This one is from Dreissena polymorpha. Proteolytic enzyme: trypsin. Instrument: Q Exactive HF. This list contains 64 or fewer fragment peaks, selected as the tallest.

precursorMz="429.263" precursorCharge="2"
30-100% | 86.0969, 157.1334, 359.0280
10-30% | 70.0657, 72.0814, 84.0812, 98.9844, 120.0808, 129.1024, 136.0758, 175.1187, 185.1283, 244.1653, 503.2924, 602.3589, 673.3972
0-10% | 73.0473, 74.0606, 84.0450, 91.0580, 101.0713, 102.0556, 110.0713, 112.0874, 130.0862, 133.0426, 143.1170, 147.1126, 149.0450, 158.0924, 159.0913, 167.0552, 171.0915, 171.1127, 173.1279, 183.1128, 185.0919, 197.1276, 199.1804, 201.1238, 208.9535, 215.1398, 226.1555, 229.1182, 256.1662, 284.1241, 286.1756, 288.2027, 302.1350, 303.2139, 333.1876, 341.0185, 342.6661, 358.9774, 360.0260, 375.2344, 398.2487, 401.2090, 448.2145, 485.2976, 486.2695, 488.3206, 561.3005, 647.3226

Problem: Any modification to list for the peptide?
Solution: Modifications to report: none.

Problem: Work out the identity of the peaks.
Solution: 175.1187 [y1 +R]; 288.2027 [y2 +L]; 375.2344 [y3 +S]; 503.2924 [y4 +Q]; 602.3589 [y5 +V]; 673.3972 [y6 +A]; 185.1283 [b2 +AL]; 256.1662 [b3 +A]; 158.0924 [y1-17]; 486.2695 [y4-17]; 157.1334 [a2]; 143.1170 [internal-AV-28]; 171.1127 [internal-AV]; 173.1279 [internal-SL-28]; 183.1128 [internal-SL-18]; 201.1238 [internal-SL]; 72.0814 [immonium V]; 84.0450 [immonium Q-17]; 86.0969 [immonium L/I]; 101.0713 [immonium Q]; 112.0874 [immonium R-17]

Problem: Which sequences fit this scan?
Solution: ALAVQSLR [0.99]

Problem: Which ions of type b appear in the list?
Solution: b2 and b3.

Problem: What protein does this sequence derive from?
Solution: CRAL-TRIO domain-containing protein (DPMN_134843, A0A9D4G0U3), residues 35 to 42.